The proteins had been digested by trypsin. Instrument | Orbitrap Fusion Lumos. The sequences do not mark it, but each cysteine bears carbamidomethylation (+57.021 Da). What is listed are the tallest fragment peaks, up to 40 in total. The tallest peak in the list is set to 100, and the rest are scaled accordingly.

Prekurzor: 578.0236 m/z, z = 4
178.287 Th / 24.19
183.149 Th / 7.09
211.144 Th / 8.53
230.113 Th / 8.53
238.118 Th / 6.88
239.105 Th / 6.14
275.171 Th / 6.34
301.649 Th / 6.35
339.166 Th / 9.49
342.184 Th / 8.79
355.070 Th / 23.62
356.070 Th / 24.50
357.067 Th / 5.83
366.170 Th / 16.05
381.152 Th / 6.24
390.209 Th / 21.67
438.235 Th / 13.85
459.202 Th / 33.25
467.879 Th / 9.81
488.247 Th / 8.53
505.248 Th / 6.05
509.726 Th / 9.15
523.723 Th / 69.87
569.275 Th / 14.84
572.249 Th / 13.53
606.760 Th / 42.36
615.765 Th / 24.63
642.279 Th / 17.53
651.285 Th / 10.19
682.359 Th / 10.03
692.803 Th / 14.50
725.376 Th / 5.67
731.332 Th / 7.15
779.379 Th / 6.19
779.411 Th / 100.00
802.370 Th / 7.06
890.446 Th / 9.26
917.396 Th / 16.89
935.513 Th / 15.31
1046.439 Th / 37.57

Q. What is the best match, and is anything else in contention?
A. RHGHNEADEPSATQPLMYQK (99%)

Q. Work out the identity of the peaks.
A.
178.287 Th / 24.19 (unassigned)
183.149 Th / 7.09 (PL-CO internal)
211.144 Th / 8.53 (PL internal)
230.113 Th / 8.53 (TQ internal)
238.118 Th / 6.88 (unassigned)
239.105 Th / 6.14 (unassigned)
275.171 Th / 6.34 (y2+)
301.649 Th / 6.35 (b5++)
339.166 Th / 9.49 (unassigned)
342.184 Th / 8.79 (PLM internal)
355.070 Th / 23.62 (unassigned)
356.070 Th / 24.50 (unassigned)
357.067 Th / 5.83 (unassigned)
366.170 Th / 16.05 (b6++)
381.152 Th / 6.24 (HNE internal)
390.209 Th / 21.67 (y6++)
438.235 Th / 13.85 (y3+)
459.202 Th / 33.25 (b8++)
467.879 Th / 9.81 (unassigned)
488.247 Th / 8.53 (b4+)
505.248 Th / 6.05 (PLMY internal)
509.726 Th / 9.15 (unassigned)
523.723 Th / 69.87 (b9++)
569.275 Th / 14.84 (y4+)
572.249 Th / 13.53 (b10++)
606.760 Th / 42.36 (b11-H2O++)
615.765 Th / 24.63 (b11++)
642.279 Th / 17.53 (b12-H2O++)
651.285 Th / 10.19 (b12++)
682.359 Th / 10.03 (y5+)
692.803 Th / 14.50 (b13-H2O++)
725.376 Th / 5.67 (unassigned)
731.332 Th / 7.15 (b6+)
779.379 Th / 6.19 (unassigned)
779.411 Th / 100.00 (y6+)
802.370 Th / 7.06 (b7+)
890.446 Th / 9.26 (y7-NH3+)
917.396 Th / 16.89 (b8+)
935.513 Th / 15.31 (unassigned)
1046.439 Th / 37.57 (b9+)

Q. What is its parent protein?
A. 2-oxoglutarate dehydrogenase E1 component (sucA, P0AFG5), residues 457 to 476.

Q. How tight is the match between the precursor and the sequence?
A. Error -0.1 ppm vs. calculated m/z 578.0236.

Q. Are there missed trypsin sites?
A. The count is 1, after R1.